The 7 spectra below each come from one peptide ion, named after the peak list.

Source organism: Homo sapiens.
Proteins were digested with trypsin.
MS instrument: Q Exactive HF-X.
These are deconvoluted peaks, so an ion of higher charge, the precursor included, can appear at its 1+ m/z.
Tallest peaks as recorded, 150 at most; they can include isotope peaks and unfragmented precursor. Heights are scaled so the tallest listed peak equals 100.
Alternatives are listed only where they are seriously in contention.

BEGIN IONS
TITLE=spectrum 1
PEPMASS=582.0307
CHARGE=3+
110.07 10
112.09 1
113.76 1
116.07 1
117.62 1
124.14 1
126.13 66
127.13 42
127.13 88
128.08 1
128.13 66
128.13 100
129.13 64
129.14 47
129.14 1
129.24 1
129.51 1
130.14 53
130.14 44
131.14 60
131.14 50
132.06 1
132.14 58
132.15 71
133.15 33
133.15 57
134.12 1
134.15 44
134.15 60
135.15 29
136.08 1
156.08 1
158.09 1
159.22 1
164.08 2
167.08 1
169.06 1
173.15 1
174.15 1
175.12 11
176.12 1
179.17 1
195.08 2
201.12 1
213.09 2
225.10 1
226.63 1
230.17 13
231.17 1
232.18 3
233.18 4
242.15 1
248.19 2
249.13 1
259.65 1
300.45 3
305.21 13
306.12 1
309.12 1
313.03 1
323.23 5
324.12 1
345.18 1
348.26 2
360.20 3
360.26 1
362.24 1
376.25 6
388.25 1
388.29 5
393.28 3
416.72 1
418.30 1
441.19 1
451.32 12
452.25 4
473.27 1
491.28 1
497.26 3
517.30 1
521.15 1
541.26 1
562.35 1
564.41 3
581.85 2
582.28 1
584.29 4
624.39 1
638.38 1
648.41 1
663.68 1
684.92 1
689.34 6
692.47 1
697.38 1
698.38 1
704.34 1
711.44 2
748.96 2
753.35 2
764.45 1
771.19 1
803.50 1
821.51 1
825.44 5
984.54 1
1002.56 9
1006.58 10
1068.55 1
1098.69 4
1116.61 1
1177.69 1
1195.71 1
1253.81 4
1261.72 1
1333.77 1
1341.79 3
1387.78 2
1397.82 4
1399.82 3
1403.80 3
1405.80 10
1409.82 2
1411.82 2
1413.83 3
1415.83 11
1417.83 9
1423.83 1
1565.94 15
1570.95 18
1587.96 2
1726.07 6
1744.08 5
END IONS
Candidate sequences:
1) [+304.2071]-ADK[+304.2071]EGIAK[+304.2071] (85%)
2) other (15%)
Modifications: a TMTpro tag on the N-terminus, a TMTpro tag on K3 and a TMTpro tag on K8 | Error: -0.5 ppm | Residues whose order the peaks leave open: G5-A7
Annotated peaks: reporter at 126.13, reporter at 127.13, reporter at 127.13, reporter at 128.13, reporter at 128.13, reporter at 129.13, reporter at 129.14, reporter at 129.14, reporter at 130.14, reporter at 130.14, reporter at 131.14, reporter at 131.14, reporter at 132.14, reporter at 132.15, reporter at 133.15, reporter at 133.15, reporter at 134.15, reporter at 134.15, reporter at 135.15, whole tag at 305.21, a1 at 348.26, b1 at 376.25, y1 at 451.32, b2-H2O at 473.27, b2 at 491.28, b7-H2O²⁺ at 638.38, y7²⁺ at 684.92, y4 at 692.47, y5-H2O at 803.50, y5 at 821.51, y6 at 1253.81, parent at 1744.08

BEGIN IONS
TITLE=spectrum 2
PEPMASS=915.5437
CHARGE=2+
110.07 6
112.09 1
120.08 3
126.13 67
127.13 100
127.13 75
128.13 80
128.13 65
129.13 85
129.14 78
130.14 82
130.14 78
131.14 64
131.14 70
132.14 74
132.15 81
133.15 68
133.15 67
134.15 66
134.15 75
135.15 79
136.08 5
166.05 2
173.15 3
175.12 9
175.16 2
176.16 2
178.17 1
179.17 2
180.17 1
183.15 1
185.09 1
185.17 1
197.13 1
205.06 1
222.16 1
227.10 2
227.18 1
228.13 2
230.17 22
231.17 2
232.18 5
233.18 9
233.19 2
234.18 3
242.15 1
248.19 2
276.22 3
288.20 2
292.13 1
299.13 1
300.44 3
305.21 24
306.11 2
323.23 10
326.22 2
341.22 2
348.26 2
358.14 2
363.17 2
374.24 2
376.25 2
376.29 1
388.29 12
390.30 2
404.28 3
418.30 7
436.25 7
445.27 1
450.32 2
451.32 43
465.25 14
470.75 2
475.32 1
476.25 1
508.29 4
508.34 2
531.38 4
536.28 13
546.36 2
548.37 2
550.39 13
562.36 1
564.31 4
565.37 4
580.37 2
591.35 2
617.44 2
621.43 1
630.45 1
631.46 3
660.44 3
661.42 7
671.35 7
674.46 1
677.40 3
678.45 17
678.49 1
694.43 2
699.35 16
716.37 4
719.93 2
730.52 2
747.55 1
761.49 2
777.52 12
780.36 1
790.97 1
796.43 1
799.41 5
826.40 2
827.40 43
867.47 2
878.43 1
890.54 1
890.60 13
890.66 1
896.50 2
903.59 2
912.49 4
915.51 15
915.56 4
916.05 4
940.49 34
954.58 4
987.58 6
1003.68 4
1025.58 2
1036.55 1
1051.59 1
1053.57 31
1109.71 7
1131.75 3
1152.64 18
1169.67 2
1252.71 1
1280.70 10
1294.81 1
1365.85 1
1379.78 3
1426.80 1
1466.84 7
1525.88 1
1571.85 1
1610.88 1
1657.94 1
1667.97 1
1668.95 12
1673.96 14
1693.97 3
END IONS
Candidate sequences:
1) [+304.2071]-C[+57.0215]AYQILVQVK[+304.2071] (99%)
Modifications: a TMTpro tag on the N-terminus, carbamidomethylation on C1 and a TMTpro tag on K10 | Error: -0.1 ppm | Residues whose order the peaks leave open: none
Annotated peaks: reporter at 126.13, reporter at 127.13, reporter at 127.13, reporter at 128.13, reporter at 128.13, reporter at 129.13, reporter at 129.14, reporter at 130.14, reporter at 130.14, reporter at 131.14, reporter at 131.14, reporter at 132.14, reporter at 132.15, reporter at 133.15, reporter at 133.15, reporter at 134.15, reporter at 134.15, reporter at 135.15, imm Y at 136.08, internal IL at 227.18, internal VQ at 228.13, internal QI at 242.15, internal YQ at 292.13, whole tag at 305.21, internal LVQ at 341.22, internal AYQ at 363.17, y1 at 451.32, b1 at 465.25, internal AYQI at 476.25, a2 at 508.29, b2 at 536.28, y2 at 550.39, y3-H2O at 660.44, y3-NH3 at 661.42, a3 at 671.35, y3 at 678.45, b3 at 699.35, y4 at 777.52, a4 at 799.41, b4 at 827.40, y5 at 890.60, a5 at 912.49, b5 at 940.49, y6 at 1003.68, a6 at 1025.58, b6-NH3 at 1036.55, b6 at 1053.57, y7 at 1131.75, b7 at 1152.64, a8 at 1252.71, b8 at 1280.70, y8 at 1294.81, y9 at 1365.85, b9 at 1379.78

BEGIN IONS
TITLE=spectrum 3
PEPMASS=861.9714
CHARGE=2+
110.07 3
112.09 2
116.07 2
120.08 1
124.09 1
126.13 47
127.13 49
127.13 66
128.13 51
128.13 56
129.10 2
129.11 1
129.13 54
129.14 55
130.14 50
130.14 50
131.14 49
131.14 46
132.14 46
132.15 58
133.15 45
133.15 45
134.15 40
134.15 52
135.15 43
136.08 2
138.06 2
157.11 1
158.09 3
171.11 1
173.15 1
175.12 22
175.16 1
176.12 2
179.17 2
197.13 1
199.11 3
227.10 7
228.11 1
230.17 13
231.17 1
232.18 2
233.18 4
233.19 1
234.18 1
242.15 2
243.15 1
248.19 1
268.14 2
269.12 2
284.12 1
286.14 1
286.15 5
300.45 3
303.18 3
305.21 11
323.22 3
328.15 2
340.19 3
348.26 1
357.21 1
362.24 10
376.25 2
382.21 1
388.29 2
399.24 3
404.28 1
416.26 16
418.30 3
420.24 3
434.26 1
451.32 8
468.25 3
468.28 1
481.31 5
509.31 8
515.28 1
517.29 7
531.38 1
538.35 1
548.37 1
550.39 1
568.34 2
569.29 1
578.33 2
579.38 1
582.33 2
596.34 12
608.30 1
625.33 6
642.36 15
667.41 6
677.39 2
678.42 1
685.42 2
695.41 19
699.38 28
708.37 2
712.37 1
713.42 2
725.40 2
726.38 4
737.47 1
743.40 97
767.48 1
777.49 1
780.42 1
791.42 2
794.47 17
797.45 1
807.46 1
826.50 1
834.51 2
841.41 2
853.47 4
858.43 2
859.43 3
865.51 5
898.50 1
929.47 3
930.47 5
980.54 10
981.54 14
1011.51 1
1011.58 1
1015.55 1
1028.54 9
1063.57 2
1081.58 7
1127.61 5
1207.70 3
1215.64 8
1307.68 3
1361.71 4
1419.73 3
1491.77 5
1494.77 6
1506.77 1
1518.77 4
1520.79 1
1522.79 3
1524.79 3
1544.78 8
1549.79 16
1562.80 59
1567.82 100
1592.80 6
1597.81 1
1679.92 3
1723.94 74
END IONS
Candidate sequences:
1) [+304.2071]-GFSVVADTPELQR (99%)
Modifications: a TMTpro tag on the N-terminus | Error: +0.6 ppm | Residues whose order the peaks leave open: P9-E10
Annotated peaks: imm R-NH3 at 112.09, imm F at 120.08, reporter at 126.13, reporter at 127.13, reporter at 127.13, reporter at 128.13, reporter at 128.13, imm R at 129.11, reporter at 129.13, reporter at 129.14, reporter at 130.14, reporter at 130.14, reporter at 131.14, reporter at 131.14, reporter at 132.14, reporter at 132.15, reporter at 133.15, reporter at 133.15, reporter at 134.15, reporter at 134.15, reporter at 135.15, y1-H2O at 157.11, y1-NH3 at 158.09, y1 at 175.12, y1 iso1 at 176.12, internal VAD at 286.14, y2-NH3 at 286.15, y2 at 303.18, whole tag at 305.21, internal TPE at 328.15, internal PEL at 340.19, internal SVVA at 357.21, b1 at 362.24, y3-NH3 at 399.24, y3 at 416.26, internal PELQ at 468.25, a2 at 481.31, b2 at 509.31, a3 at 568.34, b3-H2O at 578.33, b3 at 596.34, y5-NH3 at 625.33, y5 at 642.36, a4 at 667.41, b4-H2O at 677.39, b4 at 695.41, y6-H2O at 725.40, y6-NH3 at 726.38, y6 at 743.40, b5 at 794.47, y7-NH3 at 841.41, parent-NH3²⁺ at 853.47, y7 at 858.43, b6 at 865.51, y8 at 929.47, b7 at 980.54, y9-NH3 at 1011.51, y9 at 1028.54, b8-H2O at 1063.57, b8 at 1081.58, y10 at 1127.61, b10 at 1307.68, y12 at 1361.71

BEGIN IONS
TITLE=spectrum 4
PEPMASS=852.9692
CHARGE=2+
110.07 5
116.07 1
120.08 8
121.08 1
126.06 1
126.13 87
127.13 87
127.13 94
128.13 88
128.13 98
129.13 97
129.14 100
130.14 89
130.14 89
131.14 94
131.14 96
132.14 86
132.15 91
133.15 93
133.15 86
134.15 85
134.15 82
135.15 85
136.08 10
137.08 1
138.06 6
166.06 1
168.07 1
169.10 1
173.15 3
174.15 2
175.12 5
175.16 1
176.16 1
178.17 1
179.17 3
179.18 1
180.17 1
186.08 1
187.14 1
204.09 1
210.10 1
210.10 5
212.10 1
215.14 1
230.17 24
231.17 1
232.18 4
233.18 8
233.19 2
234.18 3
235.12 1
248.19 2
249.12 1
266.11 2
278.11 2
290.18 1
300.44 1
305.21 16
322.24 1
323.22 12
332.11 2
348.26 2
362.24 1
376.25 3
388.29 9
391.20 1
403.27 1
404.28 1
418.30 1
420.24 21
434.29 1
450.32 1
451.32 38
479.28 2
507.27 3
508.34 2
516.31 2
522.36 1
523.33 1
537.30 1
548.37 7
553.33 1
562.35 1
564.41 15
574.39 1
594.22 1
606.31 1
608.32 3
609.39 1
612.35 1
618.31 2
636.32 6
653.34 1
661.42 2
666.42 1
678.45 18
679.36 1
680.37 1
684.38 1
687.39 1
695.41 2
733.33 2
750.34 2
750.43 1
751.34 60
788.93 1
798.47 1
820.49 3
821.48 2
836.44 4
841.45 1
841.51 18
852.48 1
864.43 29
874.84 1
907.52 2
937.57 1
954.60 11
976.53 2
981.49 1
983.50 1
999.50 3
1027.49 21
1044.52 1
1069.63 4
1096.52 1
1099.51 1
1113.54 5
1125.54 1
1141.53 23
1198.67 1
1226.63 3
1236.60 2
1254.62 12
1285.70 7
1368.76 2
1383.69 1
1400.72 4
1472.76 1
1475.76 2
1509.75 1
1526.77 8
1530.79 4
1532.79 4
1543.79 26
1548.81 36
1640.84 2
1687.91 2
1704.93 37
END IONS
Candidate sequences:
1) [+304.2071]-DSEDIYNLK[+304.2071] (99%)
Modifications: a TMTpro tag on the N-terminus and a TMTpro tag on K9 | Error: +0.7 ppm | Residues whose order the peaks leave open: none
Annotated peaks: reporter at 126.13, reporter at 127.13, reporter at 127.13, reporter at 128.13, reporter at 128.13, reporter at 129.13, reporter at 129.14, reporter at 130.14, reporter at 130.14, reporter at 131.14, reporter at 131.14, reporter at 132.14, reporter at 132.15, reporter at 133.15, reporter at 133.15, reporter at 134.15, reporter at 134.15, reporter at 135.15, imm Y at 136.08, imm Y iso1 at 137.08, internal YN at 278.11, whole tag at 305.21, internal SED at 332.11, internal IYN at 391.20, b1 at 420.24, y1-NH3 at 434.29, y1 at 451.32, a2 at 479.28, b2 at 507.27, y2 at 564.41, a3 at 608.32, b3-H2O at 618.31, b3 at 636.32, y3-NH3 at 661.42, y3 at 678.45, b4-H2O at 733.33, b4 at 751.34, a5 at 836.44, y4 at 841.51, b5 at 864.43, y5-NH3 at 937.57, y5 at 954.60, a6 at 999.50, b6 at 1027.49, y6 at 1069.63, a7 at 1113.54, b7 at 1141.53, y7 at 1198.67, a8 at 1226.63, b8-H2O at 1236.60, b8 at 1254.62, y8 at 1285.70, parent at 1704.93

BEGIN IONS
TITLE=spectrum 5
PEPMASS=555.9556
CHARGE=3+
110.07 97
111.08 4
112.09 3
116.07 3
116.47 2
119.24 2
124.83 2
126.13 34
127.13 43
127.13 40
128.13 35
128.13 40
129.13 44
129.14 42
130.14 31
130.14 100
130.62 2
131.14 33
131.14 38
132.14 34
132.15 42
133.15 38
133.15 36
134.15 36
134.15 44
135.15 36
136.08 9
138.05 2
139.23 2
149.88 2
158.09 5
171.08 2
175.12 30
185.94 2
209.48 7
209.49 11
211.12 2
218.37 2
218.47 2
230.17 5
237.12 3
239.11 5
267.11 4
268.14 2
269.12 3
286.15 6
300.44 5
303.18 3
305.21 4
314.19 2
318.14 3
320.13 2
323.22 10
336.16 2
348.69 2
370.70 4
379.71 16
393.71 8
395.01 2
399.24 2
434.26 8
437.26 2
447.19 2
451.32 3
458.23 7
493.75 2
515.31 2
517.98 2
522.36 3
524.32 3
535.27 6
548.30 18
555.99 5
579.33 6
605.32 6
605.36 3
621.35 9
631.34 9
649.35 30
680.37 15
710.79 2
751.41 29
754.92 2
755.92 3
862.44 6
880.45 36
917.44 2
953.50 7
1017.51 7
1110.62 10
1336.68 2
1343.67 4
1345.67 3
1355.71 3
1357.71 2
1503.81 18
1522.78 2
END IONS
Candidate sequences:
1) [+304.2071]-ENTHEATYIQR (99%)
Modifications: a TMTpro tag on the N-terminus | Error: +0.4 ppm | Residues whose order the peaks leave open: Y8-I9
Annotated peaks: imm H at 110.07, imm H iso1 at 111.08, imm R-NH3 at 112.09, reporter at 126.13, reporter at 127.13, reporter at 127.13, reporter at 128.13, reporter at 128.13, reporter at 129.13, reporter at 129.14, reporter at 130.14, reporter at 130.14, reporter at 131.14, reporter at 131.14, reporter at 132.14, reporter at 132.15, reporter at 133.15, reporter at 133.15, reporter at 134.15, reporter at 134.15, reporter at 135.15, imm Y at 136.08, y1-NH3 at 158.09, y1 at 175.12, internal TH-CO at 211.12, internal TH at 239.11, internal HE at 267.11, y2-NH3 at 286.15, y2 at 303.18, whole tag at 305.21, internal ATY-H2O at 318.14, internal ATY at 336.16, b4²⁺ at 393.71, y3-NH3 at 399.24, b1 at 434.26, b5²⁺ at 458.23, b6²⁺ at 493.75, b7-H2O²⁺ at 535.27, b2 at 548.30, y4 at 579.33, a3 at 621.35, b3-H2O at 631.34, b3 at 649.35, y5 at 680.37, y6 at 751.41, y7-H2O at 862.44, y7 at 880.45, y8 at 1017.51, b9-H2O at 1345.67

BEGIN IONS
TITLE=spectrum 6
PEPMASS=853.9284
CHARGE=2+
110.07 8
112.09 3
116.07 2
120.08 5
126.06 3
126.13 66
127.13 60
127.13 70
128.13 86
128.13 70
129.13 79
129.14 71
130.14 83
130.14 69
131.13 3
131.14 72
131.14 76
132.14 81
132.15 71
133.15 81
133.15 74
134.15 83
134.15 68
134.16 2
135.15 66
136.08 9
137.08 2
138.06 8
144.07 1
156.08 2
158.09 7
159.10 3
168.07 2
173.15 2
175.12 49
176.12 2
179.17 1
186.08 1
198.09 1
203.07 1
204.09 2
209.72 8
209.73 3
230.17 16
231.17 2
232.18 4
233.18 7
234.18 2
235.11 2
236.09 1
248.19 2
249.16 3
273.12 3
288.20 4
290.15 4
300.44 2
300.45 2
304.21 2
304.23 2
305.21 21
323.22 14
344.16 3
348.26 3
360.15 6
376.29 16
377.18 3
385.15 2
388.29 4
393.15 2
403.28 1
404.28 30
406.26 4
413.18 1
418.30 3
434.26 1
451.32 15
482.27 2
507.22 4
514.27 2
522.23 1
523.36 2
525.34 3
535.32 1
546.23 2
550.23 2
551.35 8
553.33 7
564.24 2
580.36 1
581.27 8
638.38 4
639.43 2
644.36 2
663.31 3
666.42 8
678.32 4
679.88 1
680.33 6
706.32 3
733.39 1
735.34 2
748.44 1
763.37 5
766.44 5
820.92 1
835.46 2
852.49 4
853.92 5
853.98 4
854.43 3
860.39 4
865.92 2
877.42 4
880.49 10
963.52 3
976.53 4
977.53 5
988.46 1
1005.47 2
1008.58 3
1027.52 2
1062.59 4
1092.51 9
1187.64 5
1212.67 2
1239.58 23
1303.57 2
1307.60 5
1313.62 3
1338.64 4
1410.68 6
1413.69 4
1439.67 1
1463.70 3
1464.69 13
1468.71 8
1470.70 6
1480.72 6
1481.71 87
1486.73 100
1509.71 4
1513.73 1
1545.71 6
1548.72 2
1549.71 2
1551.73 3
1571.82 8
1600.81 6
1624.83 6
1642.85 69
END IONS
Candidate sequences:
1) [+304.2071]-VFSQNM[+15.9949]VGFSDR (99%)
Modifications: a TMTpro tag on the N-terminus and oxidation on M6 | Error: +0.2 ppm | Residues whose order the peaks leave open: G8-F9
Annotated peaks: imm R-NH3 at 112.09, imm F at 120.08, reporter at 126.13, reporter at 127.13, reporter at 127.13, reporter at 128.13, reporter at 128.13, reporter at 129.13, reporter at 129.14, reporter at 130.14, reporter at 130.14, reporter at 131.13, reporter at 131.14, reporter at 131.14, reporter at 132.14, reporter at 132.15, reporter at 133.15, reporter at 133.15, reporter at 134.15, reporter at 134.15, reporter at 134.16, reporter at 135.15, y1-NH3 at 158.09, y1 at 175.12, y1 iso1 at 176.12, y2-NH3 at 273.12, y2 at 290.15, whole tag at 305.21, y3-NH3 at 360.15, a1 at 376.29, y3 at 377.18, b1 at 404.28, y4-NH3 at 507.22, a2 at 523.36, b2 at 551.35, y5-NH3 at 564.24, y5 at 581.27, b3 at 638.38, y6-NH3 at 663.31, y6 at 680.33, b4-H2O at 748.44, y7-CH4SO at 763.37, b4 at 766.44, a5 at 852.49, y8-CH4SO at 877.42, b5 at 880.49, b6-CH4SO at 963.52, y9-CH4SO at 1005.47, b6 at 1027.52, b7-CH4SO at 1062.59, y10-CH4SO at 1092.51, y11-CH4SO at 1239.58, y11 at 1303.57

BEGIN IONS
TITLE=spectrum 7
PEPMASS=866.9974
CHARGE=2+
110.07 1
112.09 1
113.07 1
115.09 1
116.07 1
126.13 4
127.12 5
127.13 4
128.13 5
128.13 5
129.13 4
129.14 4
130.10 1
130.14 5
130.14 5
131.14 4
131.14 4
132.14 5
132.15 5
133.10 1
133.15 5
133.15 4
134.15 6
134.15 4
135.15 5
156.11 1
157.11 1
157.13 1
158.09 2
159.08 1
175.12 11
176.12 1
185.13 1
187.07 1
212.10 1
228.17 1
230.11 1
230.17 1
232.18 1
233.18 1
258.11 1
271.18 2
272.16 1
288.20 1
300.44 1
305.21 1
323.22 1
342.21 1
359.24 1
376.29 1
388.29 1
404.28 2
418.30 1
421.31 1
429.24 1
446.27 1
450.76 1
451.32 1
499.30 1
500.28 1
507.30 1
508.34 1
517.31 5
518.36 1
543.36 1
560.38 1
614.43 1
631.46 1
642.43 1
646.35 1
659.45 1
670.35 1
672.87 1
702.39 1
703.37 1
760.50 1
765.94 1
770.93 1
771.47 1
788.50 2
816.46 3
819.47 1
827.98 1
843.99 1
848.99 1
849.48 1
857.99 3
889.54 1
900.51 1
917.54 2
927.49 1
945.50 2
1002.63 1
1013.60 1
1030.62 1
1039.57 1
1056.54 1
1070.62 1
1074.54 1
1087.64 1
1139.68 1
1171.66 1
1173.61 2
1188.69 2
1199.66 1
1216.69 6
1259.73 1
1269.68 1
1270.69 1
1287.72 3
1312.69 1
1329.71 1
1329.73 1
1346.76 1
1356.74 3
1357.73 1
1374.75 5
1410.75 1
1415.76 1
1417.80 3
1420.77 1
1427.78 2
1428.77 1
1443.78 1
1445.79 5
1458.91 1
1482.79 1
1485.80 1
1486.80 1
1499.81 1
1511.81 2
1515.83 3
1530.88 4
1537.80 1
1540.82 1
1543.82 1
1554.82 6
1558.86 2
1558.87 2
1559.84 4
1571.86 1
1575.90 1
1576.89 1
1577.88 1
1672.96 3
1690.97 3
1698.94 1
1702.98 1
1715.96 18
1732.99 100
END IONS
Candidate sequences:
1) [+304.2071]-VRVEELGEASALR (99%)
Modifications: a TMTpro tag on the N-terminus | Error: -0.1 ppm | Residues whose order the peaks leave open: none
Annotated peaks: imm R-NH3 at 112.09, reporter at 126.13, reporter at 127.12, reporter at 127.13, reporter at 128.13, reporter at 128.13, reporter at 129.13, reporter at 129.14, reporter at 130.14, reporter at 130.14, reporter at 131.14, reporter at 131.14, reporter at 132.14, reporter at 132.15, reporter at 133.15, reporter at 133.15, reporter at 134.15, reporter at 134.15, reporter at 135.15, y1-H2O at 157.11, y1-NH3 at 158.09, y1 at 175.12, y1 iso1 at 176.12, internal ASA-H2O at 212.10, internal ASA at 230.11, internal GEA at 258.11, y2-NH3 at 271.18, internal SAL at 272.16, y2 at 288.20, whole tag at 305.21, y3-NH3 at 342.21, y3 at 359.24, a1 at 376.29, b1 at 404.28, y4-NH3 at 429.24, y4 at 446.27, y5-H2O at 499.30, y5-NH3 at 500.28, b6-NH3²⁺ at 507.30, y5 at 517.31, b2-NH3 at 543.36, b2 at 560.38, a3 at 631.46, b3-NH3 at 642.43, y6 at 646.35, b3 at 659.45, y7 at 703.37, a4 at 760.50, b12-H2O²⁺ at 770.93, b4-NH3 at 771.47, b4 at 788.50, y8 at 816.46, parent-H2O²⁺ at 857.99, a5 at 889.54, b5-NH3 at 900.51, b5 at 917.54, y9-H2O at 927.49, y9 at 945.50, a6 at 1002.63, b6-NH3 at 1013.60, b6 at 1030.62, y10-H2O at 1056.54, b7-NH3 at 1070.62, y10 at 1074.54, b7 at 1087.64, y11 at 1173.61, a8 at 1188.69, b8-NH3 at 1199.66, b8 at 1216.69, a9 at 1259.73, b9-NH3 at 1270.69, b9 at 1287.72, y12-NH3 at 1312.69, y12 at 1329.71, a10 at 1346.76, b10-H2O at 1356.74, b10-NH3 at 1357.73, b10 at 1374.75, a11 at 1417.80, b11-H2O at 1427.78, b11 at 1445.79, a12 at 1530.88, b12 at 1558.87, parent at 1732.99